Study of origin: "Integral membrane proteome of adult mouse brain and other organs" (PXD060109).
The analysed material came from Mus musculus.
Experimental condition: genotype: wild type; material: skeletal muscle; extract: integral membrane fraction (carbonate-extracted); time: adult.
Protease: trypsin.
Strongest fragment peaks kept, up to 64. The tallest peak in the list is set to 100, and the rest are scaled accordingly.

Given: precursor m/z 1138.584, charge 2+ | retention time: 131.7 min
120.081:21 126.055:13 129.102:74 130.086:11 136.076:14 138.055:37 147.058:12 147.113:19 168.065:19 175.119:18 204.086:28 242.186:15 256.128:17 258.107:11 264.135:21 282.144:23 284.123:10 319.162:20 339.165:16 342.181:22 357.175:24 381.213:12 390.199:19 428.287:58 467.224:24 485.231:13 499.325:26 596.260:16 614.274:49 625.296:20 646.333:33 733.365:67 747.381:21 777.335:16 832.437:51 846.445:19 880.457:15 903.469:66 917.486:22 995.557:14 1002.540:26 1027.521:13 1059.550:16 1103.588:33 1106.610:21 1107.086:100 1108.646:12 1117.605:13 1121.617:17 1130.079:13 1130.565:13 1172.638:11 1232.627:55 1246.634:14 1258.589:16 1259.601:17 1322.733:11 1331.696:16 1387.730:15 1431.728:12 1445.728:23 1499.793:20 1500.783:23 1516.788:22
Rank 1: (fo)-INTQEYLDVLGRPM(ox)VLAGDK
How sure: 0.80
Also possible: (fo)-INTQEYLDVLGRP(ox)MVLAGDK (prob. 0.10)
The fragments leave the site open.
Protein match: Voltage-dependent calcium channel subunit alpha-2/delta-1 (Cacna2d1, O08532)
Protein positions: 421-440
Protein's organism: Mus musculus
Assignments (top candidate):
129.102 y1-18
614.274 b5
1002.540 y9
357.175 b3
467.224 b4-18
319.162 y3
390.199 y4
147.113 y1
846.445 y8
256.128 b2
596.260 b5-18
777.335 b6
1059.550 y10
339.165 b3-18
136.076 Imm-Y
995.557 y10-64
1130.079 precursor-17^2+
485.231 b4
1108.646 y11-64
1322.733 y13-64
130.086 y1-17
1172.638 y11